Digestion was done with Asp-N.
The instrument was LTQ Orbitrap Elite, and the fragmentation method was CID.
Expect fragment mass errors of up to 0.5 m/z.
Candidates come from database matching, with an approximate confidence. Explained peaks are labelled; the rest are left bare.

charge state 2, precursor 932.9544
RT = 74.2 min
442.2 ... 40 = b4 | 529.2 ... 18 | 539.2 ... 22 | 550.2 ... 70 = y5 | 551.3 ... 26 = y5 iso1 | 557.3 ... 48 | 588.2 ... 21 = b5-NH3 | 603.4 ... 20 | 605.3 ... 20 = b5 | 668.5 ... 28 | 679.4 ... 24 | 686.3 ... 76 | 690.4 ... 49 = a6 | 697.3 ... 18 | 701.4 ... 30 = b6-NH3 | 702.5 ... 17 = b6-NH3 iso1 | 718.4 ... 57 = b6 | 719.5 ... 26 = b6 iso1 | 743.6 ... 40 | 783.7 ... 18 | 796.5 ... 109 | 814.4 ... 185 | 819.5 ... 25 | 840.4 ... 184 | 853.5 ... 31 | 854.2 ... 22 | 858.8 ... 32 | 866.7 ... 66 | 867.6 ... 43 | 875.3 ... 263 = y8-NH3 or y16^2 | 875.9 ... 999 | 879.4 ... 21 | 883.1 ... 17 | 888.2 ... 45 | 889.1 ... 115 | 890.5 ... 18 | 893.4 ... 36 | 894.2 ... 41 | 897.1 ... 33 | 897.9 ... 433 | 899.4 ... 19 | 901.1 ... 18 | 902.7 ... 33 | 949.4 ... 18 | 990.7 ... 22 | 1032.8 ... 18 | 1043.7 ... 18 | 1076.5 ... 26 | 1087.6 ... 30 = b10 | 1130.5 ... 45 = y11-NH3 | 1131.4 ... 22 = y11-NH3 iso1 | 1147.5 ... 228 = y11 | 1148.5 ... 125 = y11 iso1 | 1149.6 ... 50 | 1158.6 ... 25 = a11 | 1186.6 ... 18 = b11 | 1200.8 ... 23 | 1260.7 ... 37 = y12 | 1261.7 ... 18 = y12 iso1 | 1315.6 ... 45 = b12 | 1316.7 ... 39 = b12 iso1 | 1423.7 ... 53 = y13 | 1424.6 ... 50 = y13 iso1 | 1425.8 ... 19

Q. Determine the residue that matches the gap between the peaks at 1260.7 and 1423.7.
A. With a residue mass of 163.1, tyrosine (Y) matches the gap of 163.0.

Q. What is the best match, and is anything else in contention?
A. DLGRYLPTGNVEC(+57.02)SGRA
Probability: 99%

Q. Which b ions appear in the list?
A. b4, b5, b6, b10, b11 and b12.